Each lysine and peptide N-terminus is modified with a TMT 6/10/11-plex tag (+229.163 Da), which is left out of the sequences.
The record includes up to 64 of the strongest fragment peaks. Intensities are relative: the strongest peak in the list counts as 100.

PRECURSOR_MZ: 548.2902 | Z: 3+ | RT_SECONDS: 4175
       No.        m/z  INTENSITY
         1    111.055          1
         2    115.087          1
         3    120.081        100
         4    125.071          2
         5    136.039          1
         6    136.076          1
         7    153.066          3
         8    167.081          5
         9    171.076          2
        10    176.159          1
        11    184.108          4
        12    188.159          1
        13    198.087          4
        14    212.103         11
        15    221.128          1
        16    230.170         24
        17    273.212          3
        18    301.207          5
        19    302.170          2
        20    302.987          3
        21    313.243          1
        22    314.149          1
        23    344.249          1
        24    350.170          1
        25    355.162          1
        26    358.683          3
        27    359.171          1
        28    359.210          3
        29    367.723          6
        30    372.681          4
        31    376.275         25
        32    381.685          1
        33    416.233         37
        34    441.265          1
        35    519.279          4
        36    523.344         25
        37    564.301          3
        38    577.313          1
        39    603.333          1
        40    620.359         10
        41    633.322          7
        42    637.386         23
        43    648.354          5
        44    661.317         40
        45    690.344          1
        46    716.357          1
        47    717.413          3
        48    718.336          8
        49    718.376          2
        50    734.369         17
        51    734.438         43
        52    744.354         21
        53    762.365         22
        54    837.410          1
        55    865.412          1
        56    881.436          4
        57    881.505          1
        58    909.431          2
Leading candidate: ADMNTFPNFK
Match confidence: 0.99
Runners-up: none found
Mods: only the fixed ones
Intensity explained: 87%
Backbone bonds with an ion: 8 of 9
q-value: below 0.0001
Measured neutral mass: 1641.849 Da
Fragment matches: y1 = 376.275, y2 = 523.344, y3 = 637.386, y4 = 734.438, y4²⁺ = 367.723, y5 = 881.505, b1 = 301.207, b2 = 416.233, b4 = 661.317, b5 = 762.365, b6 = 909.431, y3-NH3 = 620.359, y4-NH3 = 717.413, y4-NH3²⁺ = 359.210, b5-H2O = 744.354, a1 = 273.212, a3 = 519.279, a4 = 633.322, a5 = 734.369, a6 = 881.436, int. PN-CO = 184.108, int. PN = 212.103, int. FPN = 359.171, Imm-F = 120.081, intact tag = 230.170

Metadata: The sample comes from Equus caballus. The sample: strain: Warmblood; material: gluteus medius muscle; mixed groups: myofibrillar myopathy and control horses in one TMT10 set; extract: RIPA buffer protein extract, tryptic peptides. The digesting enzyme was trypsin. Mass spectrometer used: Q Exactive HF.